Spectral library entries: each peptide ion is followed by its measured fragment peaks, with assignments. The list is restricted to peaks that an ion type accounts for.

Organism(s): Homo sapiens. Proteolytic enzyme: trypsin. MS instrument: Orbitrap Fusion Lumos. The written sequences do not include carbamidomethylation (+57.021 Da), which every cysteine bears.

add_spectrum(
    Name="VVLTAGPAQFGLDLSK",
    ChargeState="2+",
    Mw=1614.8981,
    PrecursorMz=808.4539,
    data=[(147.112,135,"y1"),(171.149,402,"a2"),(187.143,123,"internal LT-CO"),(197.130,166,"internal LT-H2O"),(199.143,597,"b2"),(215.139,125,"internal LT"),(632.359,313,"y6"),(779.430,306,"y7"),(1075.576,687,"y10"),(1132.595,999,"y11"),(1203.630,468,"y12"),(1304.689,347,"y13"),(1305.691,371,"y13 isotope"),(1417.775,255,"y14")]
)
Estimated confidence: 99%

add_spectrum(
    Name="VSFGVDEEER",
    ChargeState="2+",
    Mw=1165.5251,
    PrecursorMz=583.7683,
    data=[(120.080,605,"immonium F"),(159.112,178,"a2"),(175.118,141,"y1"),(177.101,52,"internal FG-CO"),(187.107,163,"b2"),(205.097,175,"internal FG"),(207.112,195,"internal SF-CO"),(235.107,104,"internal SF"),(292.128,50,"internal SFG"),(304.163,123,"y2"),(391.197,88,"b4"),(490.719,85,"y8++"),(562.249,184,"y4"),(677.274,706,"y5"),(776.343,265,"y6"),(833.364,999,"y7"),(980.433,625,"y8"),(1049.451,89,"y9-H2O"),(1067.464,532,"y9")]
)
Estimated confidence: 99%

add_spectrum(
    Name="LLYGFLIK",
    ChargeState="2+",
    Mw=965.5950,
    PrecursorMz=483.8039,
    data=[(120.081,87,"immonium F"),(129.103,27,"y1-H2O"),(130.086,33,"y1-NH3"),(136.075,155,"immonium Y"),(147.113,90,"y1"),(199.180,902,"a2"),(227.176,188,"b2"),(260.197,148,"y2"),(318.181,122,"internal GFL"),(368.161,272,"internal YGF"),(373.282,87,"y3"),(431.267,66,"internal GFLI"),(481.245,228,"internal LYGF"),(520.349,40,"y4"),(566.331,84,"a5"),(577.371,195,"y5"),(594.327,91,"b5"),(740.433,999,"y6"),(853.514,254,"y7")]
)
Estimated confidence: 99%

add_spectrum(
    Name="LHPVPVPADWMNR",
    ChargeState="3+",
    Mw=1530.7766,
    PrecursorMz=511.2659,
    data=[(141.102,198,"internal PA-CO"),(159.091,188,"immonium W"),(169.097,166,"internal PA"),(169.133,298,"internal PV-CO"),(175.118,186,"y1"),(197.128,328,"internal PV"),(251.150,702,"b2"),(272.665,133,"b5++"),(284.124,287,"internal PAD"),(289.162,84,"y2"),(294.181,144,"internal PVP"),(393.249,269,"internal PVPV"),(419.278,77,"a4"),(420.202,272,"y3"),(436.197,70,"y7-H2O++"),(445.203,512,"y7++"),(447.271,818,"b4"),(544.325,270,"b5"),(606.280,557,"y4"),(643.393,522,"b6"),(721.308,769,"y5"),(792.343,708,"y6"),(889.397,999,"y7")]
)
Estimated confidence: 99%

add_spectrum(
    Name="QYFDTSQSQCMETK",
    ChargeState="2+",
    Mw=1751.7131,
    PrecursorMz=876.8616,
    data=[(147.112,181,"y1"),(217.081,171,"internal DT"),(248.159,389,"y2"),(263.101,333,"internal FD"),(264.133,999,"a2"),(274.117,328,"b2-H2O"),(275.101,123,"b2-NH3"),(292.127,374,"b2"),(346.138,146,"internal FDT-H2O"),(359.192,212,"y3-H2O"),(364.150,138,"internal FDT"),(421.119,145,"internal CME"),(422.169,229,"b3-NH3"),(439.195,278,"b3"),(508.241,281,"y4"),(536.212,314,"b4-H2O"),(638.245,237,"b5-NH3"),(668.271,542,"y5"),(796.329,269,"y6"),(867.855,549,"precursor-H2O++"),(883.359,912,"y7"),(994.389,303,"y8-NH3"),(1011.417,321,"y8"),(1098.447,815,"y9"),(1199.494,697,"y10"),(1296.516,128,"y11-H2O"),(1297.502,142,"y11-NH3"),(1314.520,776,"y11"),(1461.585,742,"y12"),(1487.542,123,"b12-H2O")]
)
Estimated confidence: 99%